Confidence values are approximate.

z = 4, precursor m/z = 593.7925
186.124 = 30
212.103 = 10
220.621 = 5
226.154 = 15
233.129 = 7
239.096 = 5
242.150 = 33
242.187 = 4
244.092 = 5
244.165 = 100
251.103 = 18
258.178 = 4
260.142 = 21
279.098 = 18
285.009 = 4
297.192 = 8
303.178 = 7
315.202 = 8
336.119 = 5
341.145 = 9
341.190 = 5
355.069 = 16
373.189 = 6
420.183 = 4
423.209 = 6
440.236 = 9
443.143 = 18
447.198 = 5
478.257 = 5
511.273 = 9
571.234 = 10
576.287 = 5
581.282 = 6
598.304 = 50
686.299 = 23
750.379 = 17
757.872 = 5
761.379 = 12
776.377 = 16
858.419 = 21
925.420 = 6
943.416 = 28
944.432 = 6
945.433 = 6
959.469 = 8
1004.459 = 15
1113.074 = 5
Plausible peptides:
  [Gln->pyro-Glu]-QGLKPNEAPSRHDTPYSAHQR [probable]
Modified residues: cyclisation to pyroglutamate on the N-terminus | Formula: C101H154N34O33 | Error: -0.4 ppm | Matched intensity: 26% | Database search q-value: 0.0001 | Protein's organism: Leishmania mexicana | Order taken from the database: Q1-E7, P9-D13, P15-Y16, Q20-R21
Ion assignments: 220.62 y3^2, 303.18 y2, 341.15 internal PNE, 423.21 y3-NH3, 440.24 y3, 511.27 y4, 581.28 y5-NH3, 598.30 y5, 750.38 b7, 757.87 b14^2, 776.38 y13^2, 858.42 y7, 959.47 y8

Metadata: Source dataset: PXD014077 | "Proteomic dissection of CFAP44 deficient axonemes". Sampled organism(s): Leishmania mexicana MHOM/GT/2001/U1103. Sample details: strain: MHOM/GT/2001/U1103 Cas9 T7; material: flagellar skeletons (axonemes) of promastigotes; genotype: parental (Cas9 T7); extract: detergent- and salt-insoluble flagellar skeleton fraction. Enzyme: trypsin. Fragment spectra were generated by HCD and measured on Q Exactive.